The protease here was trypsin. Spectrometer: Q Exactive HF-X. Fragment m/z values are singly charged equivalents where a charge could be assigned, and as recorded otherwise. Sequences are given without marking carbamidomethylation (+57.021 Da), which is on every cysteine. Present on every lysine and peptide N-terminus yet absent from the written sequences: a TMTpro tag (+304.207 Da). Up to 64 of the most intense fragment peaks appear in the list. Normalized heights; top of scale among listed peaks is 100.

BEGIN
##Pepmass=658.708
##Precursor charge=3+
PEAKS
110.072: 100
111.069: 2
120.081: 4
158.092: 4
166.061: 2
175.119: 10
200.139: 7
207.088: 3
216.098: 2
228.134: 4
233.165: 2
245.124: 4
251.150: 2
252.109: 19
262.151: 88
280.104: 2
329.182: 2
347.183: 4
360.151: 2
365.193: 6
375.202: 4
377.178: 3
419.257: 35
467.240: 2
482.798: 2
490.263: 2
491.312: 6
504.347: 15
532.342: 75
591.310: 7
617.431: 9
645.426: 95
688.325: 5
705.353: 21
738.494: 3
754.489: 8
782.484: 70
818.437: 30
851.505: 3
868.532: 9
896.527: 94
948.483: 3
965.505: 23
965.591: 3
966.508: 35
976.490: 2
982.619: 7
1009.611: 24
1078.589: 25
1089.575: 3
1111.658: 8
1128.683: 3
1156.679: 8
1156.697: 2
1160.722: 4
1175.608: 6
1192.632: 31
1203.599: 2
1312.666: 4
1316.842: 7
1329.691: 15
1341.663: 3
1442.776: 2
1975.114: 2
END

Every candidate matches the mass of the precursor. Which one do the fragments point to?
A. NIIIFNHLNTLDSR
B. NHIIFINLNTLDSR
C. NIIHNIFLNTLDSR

C
Matched b and y ion counts: 13 for A, 11 for B and 19 for C.

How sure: 99%
Matched peaks: 175.12 = y1, 262.15 = y2, 377.18 = y3, 490.26 = y4, 591.31 = y5, 705.35 = y6, 818.44 = y7, 965.51 = y8, 1078.59 = y9, 1192.63 = y10, 1329.69 = y11, 1442.78 = y12, 419.26 = b1, 532.34 = b2, 645.43 = b3, 782.48 = b4, 896.53 = b5, 1009.61 = b6, 1156.68 = b7, 158.09 = y1-NH3, 245.12 = y2-NH3, 360.15 = y3-NH3, 688.33 = y6-NH3, 948.48 = y8-NH3, 1175.61 = y10-NH3, 1312.67 = y11-NH3, 504.35 = a2, 617.43 = a3, 754.49 = a4, 868.53 = a5, 1128.68 = a7, 200.14 = internal-NI-CO, 216.10 = internal-NT, 228.13 = internal-NI, 251.15 = internal-IH, 252.11 = internal-HN, 329.18 = internal-LNT, 365.19 = internal-IHN, 375.20 = internal-NIF, 110.07 = Imm-H, 120.08 = Imm-F